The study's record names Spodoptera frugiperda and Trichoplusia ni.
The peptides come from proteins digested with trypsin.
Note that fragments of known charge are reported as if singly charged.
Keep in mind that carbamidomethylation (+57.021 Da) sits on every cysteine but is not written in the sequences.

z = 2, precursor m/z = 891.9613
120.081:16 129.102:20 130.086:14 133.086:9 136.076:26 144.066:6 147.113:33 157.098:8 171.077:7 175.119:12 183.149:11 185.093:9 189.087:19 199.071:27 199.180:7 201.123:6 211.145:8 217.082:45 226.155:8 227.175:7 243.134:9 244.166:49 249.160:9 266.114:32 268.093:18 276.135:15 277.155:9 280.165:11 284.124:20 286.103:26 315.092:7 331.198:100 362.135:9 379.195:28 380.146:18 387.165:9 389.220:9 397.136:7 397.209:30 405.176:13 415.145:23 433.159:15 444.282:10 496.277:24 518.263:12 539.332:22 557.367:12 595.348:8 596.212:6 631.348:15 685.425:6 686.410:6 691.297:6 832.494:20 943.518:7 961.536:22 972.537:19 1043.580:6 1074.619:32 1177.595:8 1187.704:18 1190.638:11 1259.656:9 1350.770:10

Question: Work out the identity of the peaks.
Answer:
331.198,y3
244.166,y2
217.082,b2
147.113,y1
1074.619,y9
199.071,b2-H2O
286.103,b3-H2O
136.076,imm. Y
415.145,b4-H2O
961.536,y8
129.102,y1-H2O
832.494,y7
189.087,a2
380.146,int SEY
1187.704,y10
120.081,imm. F
276.135,int FQ
433.159,b4
130.086,y1-NH3
405.176,int EFQ
557.367,y5
518.263,int LEFQ
444.282,y4
1350.770,y11
185.093,int SP
387.165,int EFQ-H2O
243.134,int LE
249.160,int YL-CO
362.135,int SEY-H2O
277.155,int YL
389.220,int FQL
226.155,y2-H2O
157.098,int SP-CO
199.180,int LL-CO
943.518,y8-H2O
227.175,int LL
201.123,int LS
691.297,b6-H2O
685.425,y6

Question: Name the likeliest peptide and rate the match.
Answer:
1. DTSEYLLEFQLLSPK	99%

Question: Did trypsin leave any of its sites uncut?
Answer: There are none.

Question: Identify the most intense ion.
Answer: At m/z 331.198 the ion is y3, which denotes the last 3 residues (SPK), charge 1+.